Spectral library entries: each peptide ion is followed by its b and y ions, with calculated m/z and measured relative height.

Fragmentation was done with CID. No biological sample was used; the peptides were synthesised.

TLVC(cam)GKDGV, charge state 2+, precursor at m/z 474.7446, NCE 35
175.108 11 y2
215.139 612 b2
238.129 2 y5²⁺
290.135 50 y3
314.207 241 b3
318.145 12 y6²⁺
330.181 2 b6²⁺
367.679 866 y7²⁺
387.694 10 b7²⁺
416.205 87 b8²⁺
418.230 21 y4
424.221 79 y8²⁺
531.260 12 b5
635.282 706 y6
659.354 75 b6
734.350 999 y7
774.381 25 b7
831.403 54 b8
847.434 6 y8

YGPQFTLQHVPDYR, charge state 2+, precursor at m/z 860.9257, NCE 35
318.145 6 b3
338.182 801 y2
446.203 26 b4
453.209 32 y3
457.728 28 y7²⁺
514.270 68 y8²⁺
536.764 23 b9²⁺
550.262 593 y4
564.793 7 y9²⁺
586.298 24 b10²⁺
593.272 262 b5
634.825 26 b11²⁺
638.328 31 y10²⁺
649.330 200 y5
692.338 86 b12²⁺
750.883 296 y12²⁺
773.870 229 b13²⁺
779.394 219 y13²⁺
786.389 378 y6
914.448 293 y7
935.462 78 b8
1027.532 130 y8
1072.521 234 b9
1128.580 305 y9
1171.589 999 b10
1275.648 102 y10
1383.669 662 b12
1403.707 27 y11
1546.733 160 b13
1557.781 19 y13

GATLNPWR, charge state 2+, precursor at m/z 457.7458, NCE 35
129.066 5 b2
175.119 229 y1
230.114 151 b3
286.651 8 y4²⁺
343.193 309 y5²⁺
343.198 309 b4
361.198 39 y2
393.716 637 y6²⁺
429.235 41 y7²⁺
458.251 1 y3
554.293 25 b6
572.294 999 y4
685.378 204 y5
740.373 37 b7
786.426 73 y6

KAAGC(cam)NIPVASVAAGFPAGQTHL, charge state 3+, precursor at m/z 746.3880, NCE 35
269.161 17 y2
271.176 20 b3
301.639 3 b6²⁺
328.198 6 b4
358.181 15 b7²⁺
362.193 57 y7²⁺
370.208 18 y3
406.708 13 b8²⁺
435.727 55 y8²⁺
456.242 34 b9²⁺
488.229 86 b5
491.761 13 b10²⁺
498.267 20 y4
535.275 75 y11²⁺
535.277 75 b11²⁺
555.289 72 y5
584.809 142 y12²⁺
584.811 142 b12²⁺
602.271 23 b6
620.329 319 b13²⁺
626.326 53 y6
655.848 472 b14²⁺
663.844 40 y14²⁺
684.359 427 b15²⁺
713.378 68 y15²⁺
715.356 159 b7
723.378 999 y7
757.893 253 b16²⁺
761.904 29 y16²⁺
806.419 53 b17²⁺
812.408 387 b8
841.938 78 b18²⁺
870.447 308 y8
870.448 308 b19²⁺
875.468 34 y18²⁺
911.477 132 b9
927.468 602 y9
934.478 61 b20²⁺
955.483 63 y19²⁺
982.514 44 b10
983.994 38 y20²⁺
985.002 34 b21²⁺
998.505 177 y10
1019.512 4 y21²⁺
1053.531 153 b22²⁺
1069.542 195 y11
1069.546 195 b11
1168.611 21 y12
1168.614 21 b12
1239.651 6 b13
1310.688 13 b14
1367.710 11 b15
1514.778 9 b16

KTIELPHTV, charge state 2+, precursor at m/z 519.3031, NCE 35
219.134 167 y2
227.126 1 y4²⁺
230.150 69 b2
283.668 2 y5²⁺
293.184 1 b5²⁺
341.710 9 b6²⁺
343.234 42 b3
348.190 6 y6²⁺
356.193 90 y3
404.732 23 y7²⁺
410.240 494 b7²⁺
453.246 471 y4
455.256 47 y8²⁺
460.764 999 b8²⁺
472.277 141 b4
566.330 179 y5
585.361 365 b5
682.413 70 b6
695.372 148 y6
808.456 279 y7
819.472 306 b7
909.504 618 y8
920.520 21 b8

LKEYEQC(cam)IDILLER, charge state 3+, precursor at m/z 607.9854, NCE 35
175.119 19 y1
186.118 3 b3²⁺
209.126 2 y3²⁺
242.186 69 b2
265.668 22 y4²⁺
304.162 201 y2
322.211 41 y5²⁺
332.171 3 b5²⁺
371.229 22 b3
379.724 39 y6²⁺
396.200 44 b6²⁺
417.246 797 y3
436.266 45 y7²⁺
476.216 124 b7²⁺
516.281 126 y8²⁺
530.330 794 y4
532.758 236 b8²⁺
534.292 70 b4
580.311 162 y9²⁺
590.271 779 b9²⁺
643.414 314 y5
644.832 125 y10²⁺
646.813 316 b10²⁺
663.335 111 b5
703.355 563 b11²⁺
726.364 39 y11²⁺
758.441 999 y6
759.897 479 b12²⁺
790.885 241 y12²⁺
791.393 241 b6
824.419 111 b13²⁺
854.932 26 y13²⁺
871.525 131 y7
951.424 129 b7
1031.555 41 y8
1064.508 61 b8
1159.614 3 y9
1179.535 77 b9
1288.657 1 y10
1292.619 34 b10
1405.703 6 b11

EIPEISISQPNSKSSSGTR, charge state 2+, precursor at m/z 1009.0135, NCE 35
333.188 9 y3
340.187 47 b3
420.220 12 y4
462.231 1 y9²⁺
469.229 15 b4
507.252 17 y5
510.757 7 y10²⁺
582.313 19 b5
594.284 63 y6
618.302 6 y12²⁺
669.345 10 b6
674.844 15 y13²⁺
712.375 2 b13²⁺
718.360 44 y14²⁺
722.379 26 y7
774.902 81 y15²⁺
782.429 15 b7
799.407 1 b15²⁺
809.411 25 y8
839.424 5 y16²⁺
842.923 5 b16²⁺
869.461 25 b8
871.434 4 b17²⁺
887.950 999 y17²⁺
921.958 1 b18²⁺
923.454 16 y9
944.492 75 y18²⁺
997.520 16 b9
1020.507 407 y10
1094.573 1 b10
1148.565 87 y11
1235.597 287 y12
1295.648 3 b12
1348.682 52 y13
1423.743 5 b13
1435.714 154 y14
1510.775 2 b14
1548.798 21 y15
1597.807 6 b15
1677.840 6 y16
1684.839 4 b16
1741.860 1 b17
1774.893 17 y17
1842.908 9 b18

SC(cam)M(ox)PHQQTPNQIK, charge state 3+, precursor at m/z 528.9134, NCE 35
248.070 202 b2
260.197 9 y2
300.179 26 y5²⁺
315.112 5 b5²⁺
350.703 12 y6²⁺
379.141 32 b6²⁺
388.255 11 y3
395.105 59 b3
414.732 16 y7²⁺
443.171 44 b7²⁺
478.762 39 y8²⁺
492.158 12 b4
493.695 109 b8²⁺
502.298 48 y4
542.221 6 b9²⁺
547.291 389 y9²⁺
595.817 558 y10²⁺
599.242 190 b10²⁺
599.351 190 y5
629.217 52 b5
663.272 36 b11²⁺
669.335 999 y11²⁺
700.399 62 y6
719.814 17 b12²⁺
749.350 79 y12²⁺
757.276 8 b6
828.457 40 y7
885.334 6 b7
956.516 22 y8
986.382 8 b8
1093.575 4 y9
1190.628 1 y10

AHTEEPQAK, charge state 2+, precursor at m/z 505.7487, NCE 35
147.113 18 y1
209.103 701 b2
218.150 30 y2
220.100 7 b4²⁺
222.134 17 y4²⁺
310.151 107 b3
346.208 33 y3
432.696 27 b8²⁺
439.194 75 b4
443.261 310 y4
470.230 242 y8²⁺
568.236 99 b5
572.304 152 y5
665.289 34 b6
701.346 232 y6
793.348 49 b7
802.394 999 y7
864.385 73 b8

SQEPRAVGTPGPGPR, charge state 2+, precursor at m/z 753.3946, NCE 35
216.098 3 b2
272.172 6 y2
329.193 3 y3
341.188 8 y7²⁺
345.140 9 b3
384.704 1 b7²⁺
413.214 2 b8²⁺
419.233 15 y9²⁺
426.246 18 y4
442.193 2 b4
454.751 2 y10²⁺
463.738 1 b9²⁺
483.267 9 y5
512.265 1 b10²⁺
532.802 5 y11²⁺
580.320 104 y6
581.328 999 y12²⁺
589.302 5 b12²⁺
598.294 29 b5
645.849 15 y13²⁺
666.339 6 b14²⁺
669.331 14 b6
681.368 26 y7
709.879 28 y14²⁺
738.389 139 y8
768.400 18 b7
825.421 15 b8
837.458 54 y9
908.495 135 y10
926.469 78 b9
1023.522 5 b10
1064.596 2 y11
1080.543 59 b11
1161.649 2 y12
1177.596 5 b12
1234.617 25 b13
1290.691 1 y13
1331.670 7 b14

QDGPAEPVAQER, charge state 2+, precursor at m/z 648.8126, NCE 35
244.093 40 b2
301.114 65 b3
304.162 21 y2
350.193 3 y6²⁺
398.167 10 b4
414.714 9 y7²⁺
432.220 59 y3
450.233 6 y8²⁺
469.204 48 b5
498.759 406 y9²⁺
503.257 82 y4
527.270 152 y10²⁺
598.247 101 b6
602.326 24 y5
699.378 999 y6
794.368 24 b8
828.421 220 y7
865.405 24 b9
899.458 40 y8
993.464 18 b10
996.511 418 y9
1053.532 194 y10
1122.506 35 b11

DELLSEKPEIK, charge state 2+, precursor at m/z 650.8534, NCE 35
245.077 347 b2
260.197 263 y2
307.697 1 y5²⁺
358.161 424 b3
372.219 4 y6²⁺
389.239 8 y3
408.211 3 b7²⁺
415.735 39 y7²⁺
471.245 123 b4
472.277 206 y8²⁺
486.292 360 y4
521.259 5 b9²⁺
528.819 518 y9²⁺
558.277 49 b5
577.801 5 b10²⁺
593.340 296 y10²⁺
614.387 318 y5
687.320 64 b6
743.430 216 y6
815.415 20 b7
830.462 999 y7
912.467 6 b8
943.546 408 y8
1041.510 534 b9
1056.630 65 y9
1154.594 130 b10